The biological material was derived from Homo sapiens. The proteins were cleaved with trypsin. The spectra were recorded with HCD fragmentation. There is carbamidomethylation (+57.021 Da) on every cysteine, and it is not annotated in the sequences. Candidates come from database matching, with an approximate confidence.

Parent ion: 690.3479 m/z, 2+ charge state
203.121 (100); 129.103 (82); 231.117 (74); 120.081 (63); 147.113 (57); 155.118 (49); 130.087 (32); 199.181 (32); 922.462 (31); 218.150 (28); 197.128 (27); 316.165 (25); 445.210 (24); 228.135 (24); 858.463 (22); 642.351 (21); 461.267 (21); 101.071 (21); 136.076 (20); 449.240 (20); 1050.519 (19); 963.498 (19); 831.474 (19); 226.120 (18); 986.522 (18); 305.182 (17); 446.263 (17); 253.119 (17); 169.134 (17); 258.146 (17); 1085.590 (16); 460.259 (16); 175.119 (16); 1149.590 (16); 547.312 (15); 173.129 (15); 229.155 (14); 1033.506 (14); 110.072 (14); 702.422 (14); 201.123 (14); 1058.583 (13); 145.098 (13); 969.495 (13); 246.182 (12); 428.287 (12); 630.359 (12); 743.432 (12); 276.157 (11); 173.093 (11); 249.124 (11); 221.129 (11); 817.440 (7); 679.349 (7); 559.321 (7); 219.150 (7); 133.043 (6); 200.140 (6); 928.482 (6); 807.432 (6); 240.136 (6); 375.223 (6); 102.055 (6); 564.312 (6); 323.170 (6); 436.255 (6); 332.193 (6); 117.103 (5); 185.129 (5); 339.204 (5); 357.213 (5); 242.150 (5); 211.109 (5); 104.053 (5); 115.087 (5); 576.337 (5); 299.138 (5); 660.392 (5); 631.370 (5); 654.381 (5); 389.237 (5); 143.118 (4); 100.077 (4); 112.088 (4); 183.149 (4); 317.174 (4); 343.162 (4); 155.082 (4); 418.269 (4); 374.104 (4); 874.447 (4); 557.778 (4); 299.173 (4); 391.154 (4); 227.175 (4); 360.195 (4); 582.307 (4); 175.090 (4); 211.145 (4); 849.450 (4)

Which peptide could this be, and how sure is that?
VMVQDM(ox)LTGIEK
How sure: secure, 99%
Close rivals: -

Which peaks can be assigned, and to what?
* 147.11 = y1
* 276.16 = y2
* 389.24 = y3
* 446.26 = y4
* 547.31 = y5
* 660.39 = y6
* 807.43 = y7
* 922.46 = y8
* 1050.52 = y9
* 1149.59 = y10
* 231.12 = b2
* 129.10 = y1-H2O
* 130.09 = y1-NH3
* 258.15 = y2-H2O
* 743.43 = y7-CH4SO
* 858.46 = y8-CH4SO
* 986.52 = y9-CH4SO
* 1033.51 = y9-NH3
* 1085.59 = y10-CH4SO
* 203.12 = a2
* 343.16 = VQD internal
* 101.07 = immonium Q
* 102.06 = immonium E
* 104.05 = immonium M

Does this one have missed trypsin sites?
Zero missed sites.